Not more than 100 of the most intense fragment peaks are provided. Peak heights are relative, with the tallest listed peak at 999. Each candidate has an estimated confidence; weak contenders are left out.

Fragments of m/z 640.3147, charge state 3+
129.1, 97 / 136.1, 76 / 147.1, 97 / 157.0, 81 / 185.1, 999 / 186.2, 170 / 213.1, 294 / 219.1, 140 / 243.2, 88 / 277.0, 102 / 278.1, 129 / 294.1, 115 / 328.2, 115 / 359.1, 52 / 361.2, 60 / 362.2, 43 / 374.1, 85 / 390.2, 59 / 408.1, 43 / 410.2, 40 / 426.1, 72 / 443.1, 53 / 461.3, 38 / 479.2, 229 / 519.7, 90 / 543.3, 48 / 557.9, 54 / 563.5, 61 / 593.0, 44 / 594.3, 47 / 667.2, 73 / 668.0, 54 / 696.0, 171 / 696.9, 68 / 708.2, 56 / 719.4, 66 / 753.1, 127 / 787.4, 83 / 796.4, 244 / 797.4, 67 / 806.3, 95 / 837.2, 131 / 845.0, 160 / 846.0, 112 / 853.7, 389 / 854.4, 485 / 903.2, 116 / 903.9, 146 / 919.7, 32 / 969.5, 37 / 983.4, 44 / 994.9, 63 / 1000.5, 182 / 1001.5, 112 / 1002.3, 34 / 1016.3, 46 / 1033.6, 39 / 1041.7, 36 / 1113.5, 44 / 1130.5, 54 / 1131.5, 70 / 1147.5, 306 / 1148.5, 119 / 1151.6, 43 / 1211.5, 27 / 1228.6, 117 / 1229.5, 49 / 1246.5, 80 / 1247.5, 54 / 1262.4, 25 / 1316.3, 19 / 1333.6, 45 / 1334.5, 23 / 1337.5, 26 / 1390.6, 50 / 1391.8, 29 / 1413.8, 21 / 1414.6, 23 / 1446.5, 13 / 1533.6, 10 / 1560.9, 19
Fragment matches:
- a2, 185.1
- y15++, 854.4
- y9, 1147.5
- b2, 213.1
- y14++, 796.4
- y4, 479.2
- y8, 1000.5
- y12++, 696.0
- y15-H2O++, 845.0
- y16++, 903.9
- y13++, 753.1
- y9 iso1, 1148.5
- y10-H2O, 1228.6
- b3, 328.2
- y2, 294.1
- y8 iso1, 1001.5
- y1-H2O, 129.1
- y1, 147.1
- y14-H2O++, 787.4
- y10, 1246.5
- imm. Y, 136.1
- y11++, 667.2
- y9-NH3, 1130.5
- y10 iso1, 1247.5
- y12, 1390.6
- y10-H2O iso1, 1229.5
- y5, 594.3
- y11, 1333.6
- b11-H2O, 1151.6
- y4-H2O, 461.3
- y12 iso1, 1391.8
- y11 iso1, 1334.5
Suggested sequence: LVDSNGSVFYSRN(deam)GQFK
Est. probability: 98%
Mods: deamidation on N13
Theoretical neutral mass: 1917.9221 Da
Mass error: +0.1 ppm
Intensity explained: 60%
Bonds covered: 13 of 16
Precursor neutral mass: 1917.922 Da

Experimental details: enzyme=trypsin. Fragment spectra were generated by HCD and measured on Orbitrap Fusion. Expect fragment mass errors of up to 0.5 m/z.